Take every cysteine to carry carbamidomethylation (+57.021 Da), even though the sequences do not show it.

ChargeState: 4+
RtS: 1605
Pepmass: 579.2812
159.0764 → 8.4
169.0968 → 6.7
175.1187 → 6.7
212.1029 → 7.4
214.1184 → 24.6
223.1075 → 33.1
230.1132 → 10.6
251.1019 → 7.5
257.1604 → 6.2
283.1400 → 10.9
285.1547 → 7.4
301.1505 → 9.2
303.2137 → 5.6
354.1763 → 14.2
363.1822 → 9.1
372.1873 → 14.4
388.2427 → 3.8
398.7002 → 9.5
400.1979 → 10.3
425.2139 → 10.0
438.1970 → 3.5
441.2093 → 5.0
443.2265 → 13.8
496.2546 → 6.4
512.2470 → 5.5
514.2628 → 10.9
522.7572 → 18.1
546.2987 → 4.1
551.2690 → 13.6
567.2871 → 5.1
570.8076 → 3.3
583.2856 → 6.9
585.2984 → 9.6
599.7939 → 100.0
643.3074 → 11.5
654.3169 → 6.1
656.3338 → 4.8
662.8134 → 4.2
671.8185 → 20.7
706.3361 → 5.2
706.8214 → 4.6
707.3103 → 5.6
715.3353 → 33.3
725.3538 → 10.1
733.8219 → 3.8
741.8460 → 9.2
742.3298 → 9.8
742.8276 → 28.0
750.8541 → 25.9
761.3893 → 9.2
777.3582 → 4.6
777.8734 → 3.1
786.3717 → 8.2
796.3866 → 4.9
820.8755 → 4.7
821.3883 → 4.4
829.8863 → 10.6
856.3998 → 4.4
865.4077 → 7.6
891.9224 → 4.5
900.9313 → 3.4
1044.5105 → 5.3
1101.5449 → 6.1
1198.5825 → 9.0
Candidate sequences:
  AAAASAAAASAASGSPGPGEGSAGGEKR, probability 0.99
PTMs: none
Elemental formula: C92H152N32O38
Calculated monoisotopic mass: 2313.0945 Da
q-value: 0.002
Protein match: Transcription intermediary factor 1-beta (TRIM28, Q13263)
Species: Homo sapiens
Precursor neutral mass: 2313.096 Da
Peaks accounted for: 159.0764 -> internal-AS, 175.1187 -> y1, 212.1029 -> internal-GPG, 214.1184 -> b3, 230.1132 -> internal-AAS, 257.1604 -> a4, 285.1547 -> b4, 301.1505 -> internal-AAAS, 303.2137 -> y2, 354.1763 -> b5-H2O, 372.1873 -> b5, 400.1979 -> y13^3, 425.2139 -> b6-H2O, 438.1970 -> internal-PGPGE, 443.2265 -> b6, 496.2546 -> b7-H2O, 514.2628 -> b7, 522.7572 -> y11^2, 546.2987 -> y5, 551.2690 -> y12^2, 567.2871 -> b8-H2O, 585.2984 -> b8, 599.7939 -> y13^2, 643.3074 -> y14^2, 656.3338 -> b9, 662.8134 -> y15-H2O^2, 671.8185 -> y15^2, 706.3361 -> y16-H2O^2, 706.8214 -> y16-NH3^2, 715.3353 -> y16^2, 725.3538 -> b10-H2O, 741.8460 -> y17-H2O^2, 750.8541 -> y17^2, 761.3893 -> y8, 786.3717 -> y18^2, 796.3866 -> b11-H2O, 820.8755 -> y19-H2O^2, 829.8863 -> y19^2, 856.3998 -> y20-H2O^2, 865.4077 -> y20^2, 891.9224 -> y21-H2O^2, 900.9313 -> y21^2, 1044.5105 -> y11, 1198.5825 -> y13

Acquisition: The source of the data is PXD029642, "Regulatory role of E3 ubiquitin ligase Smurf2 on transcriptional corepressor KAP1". The sample derives from Homo sapiens. Sample conditions: strain: HEK293T; material: cells; genotype: FLAG-KAP1 overexpression. Proteolysis: trypsin. Setup: Q Exactive, HCD.